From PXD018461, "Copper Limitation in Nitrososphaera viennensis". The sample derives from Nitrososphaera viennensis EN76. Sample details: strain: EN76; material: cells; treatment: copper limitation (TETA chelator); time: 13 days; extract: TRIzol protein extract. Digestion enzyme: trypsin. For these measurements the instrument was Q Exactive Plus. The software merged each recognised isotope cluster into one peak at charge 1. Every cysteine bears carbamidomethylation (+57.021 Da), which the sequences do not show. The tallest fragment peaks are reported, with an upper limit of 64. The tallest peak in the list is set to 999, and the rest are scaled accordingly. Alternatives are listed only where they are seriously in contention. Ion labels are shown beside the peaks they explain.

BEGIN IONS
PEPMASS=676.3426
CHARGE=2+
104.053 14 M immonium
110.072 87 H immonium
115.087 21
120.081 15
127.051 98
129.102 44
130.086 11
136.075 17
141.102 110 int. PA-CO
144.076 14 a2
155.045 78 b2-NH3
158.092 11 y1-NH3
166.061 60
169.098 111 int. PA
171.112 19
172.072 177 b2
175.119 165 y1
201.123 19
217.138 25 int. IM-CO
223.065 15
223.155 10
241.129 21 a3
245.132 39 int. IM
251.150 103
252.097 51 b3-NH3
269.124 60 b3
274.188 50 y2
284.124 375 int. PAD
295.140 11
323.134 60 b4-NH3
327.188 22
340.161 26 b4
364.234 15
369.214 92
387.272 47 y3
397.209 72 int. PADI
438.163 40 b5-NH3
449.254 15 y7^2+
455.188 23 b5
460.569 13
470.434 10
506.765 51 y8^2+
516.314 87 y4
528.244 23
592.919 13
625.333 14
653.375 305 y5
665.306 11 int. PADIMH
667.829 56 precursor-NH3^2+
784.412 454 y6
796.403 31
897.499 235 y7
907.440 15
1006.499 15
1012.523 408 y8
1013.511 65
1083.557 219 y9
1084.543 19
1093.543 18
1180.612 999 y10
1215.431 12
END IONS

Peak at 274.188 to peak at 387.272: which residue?
Subtraction gives 113.084, which matches the residue mass of leucine or isoleucine (L/I) (113.084).

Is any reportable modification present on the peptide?
No, none.

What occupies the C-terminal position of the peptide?
R, arginine.

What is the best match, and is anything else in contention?
GNPADIMHEIVR
Estimated confidence: 99%

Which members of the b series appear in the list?
b2, b3, b4 and b5.

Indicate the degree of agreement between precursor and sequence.
Theory gives m/z 676.3430; the error is then -0.6 ppm.